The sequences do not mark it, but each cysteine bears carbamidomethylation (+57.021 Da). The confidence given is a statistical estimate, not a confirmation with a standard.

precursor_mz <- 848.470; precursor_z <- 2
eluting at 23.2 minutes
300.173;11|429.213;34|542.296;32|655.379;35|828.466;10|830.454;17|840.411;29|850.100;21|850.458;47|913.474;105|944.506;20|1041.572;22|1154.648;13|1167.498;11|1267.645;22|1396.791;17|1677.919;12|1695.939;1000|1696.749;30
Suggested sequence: LWELLKPNTPLESR
Reliability: 0.90
Chemical formula: C78H126N20O22 | Cleavages seen: 5 of 13 | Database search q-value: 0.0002 | Protein match: ELMO domain-containing protein 1 (Elmod1, Q3V1U8) | Species: Mus musculus | Residues whose order the peaks leave open: L1-W2, P7-R14
Fragment ions: 300.17 b2, 429.21 b3, 542.30 b4, 655.38 b5, 913.47 y8, 1041.57 y9, 1154.65 y10, 1396.79 y12, 1695.94 precursor

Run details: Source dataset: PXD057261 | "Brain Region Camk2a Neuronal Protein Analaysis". The sample comes from Mus musculus. Experimental condition: extract: BONCAT-labelled protein enrichment (DBCO beads). The enzyme used for digestion was trypsin. The measurements were made on timsTOF Pro.